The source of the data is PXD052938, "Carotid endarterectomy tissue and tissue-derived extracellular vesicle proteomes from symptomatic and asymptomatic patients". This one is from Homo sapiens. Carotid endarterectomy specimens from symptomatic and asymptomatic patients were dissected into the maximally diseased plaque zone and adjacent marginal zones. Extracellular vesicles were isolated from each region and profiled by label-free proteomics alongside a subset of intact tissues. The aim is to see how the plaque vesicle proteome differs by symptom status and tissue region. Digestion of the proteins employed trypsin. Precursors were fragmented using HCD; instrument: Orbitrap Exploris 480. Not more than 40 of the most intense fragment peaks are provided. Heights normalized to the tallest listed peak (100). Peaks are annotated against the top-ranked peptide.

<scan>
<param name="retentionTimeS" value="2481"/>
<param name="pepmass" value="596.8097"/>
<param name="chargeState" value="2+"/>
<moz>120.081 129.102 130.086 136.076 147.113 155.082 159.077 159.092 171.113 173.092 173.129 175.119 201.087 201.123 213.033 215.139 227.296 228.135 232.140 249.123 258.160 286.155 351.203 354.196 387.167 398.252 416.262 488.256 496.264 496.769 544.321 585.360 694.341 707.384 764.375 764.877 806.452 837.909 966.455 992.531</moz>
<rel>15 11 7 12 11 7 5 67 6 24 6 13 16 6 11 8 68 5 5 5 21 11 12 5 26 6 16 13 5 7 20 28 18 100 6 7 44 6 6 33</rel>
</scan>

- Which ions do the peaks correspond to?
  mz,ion
136.076,immonium Y
159.092,immonium W
173.092,a2
175.119,y1
201.087,b2
258.160,WV-CO internal
286.155,WV internal
354.196,y6(2+)
387.167,b3
398.252,y4-H2O
416.262,y4
488.256,y8-NH3(2+)
496.769,y8(2+)
544.321,y5
707.384,y6
806.452,y7
992.531,y8

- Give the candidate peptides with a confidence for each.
  AEWVYQGAIR 99%

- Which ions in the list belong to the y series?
  y1, y4, y5, y6, y7 and y8.

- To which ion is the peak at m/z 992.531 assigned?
  m/z 992.531 is labelled y8, which refers to the last 8 residues (WVYQGAIR), charge 1+.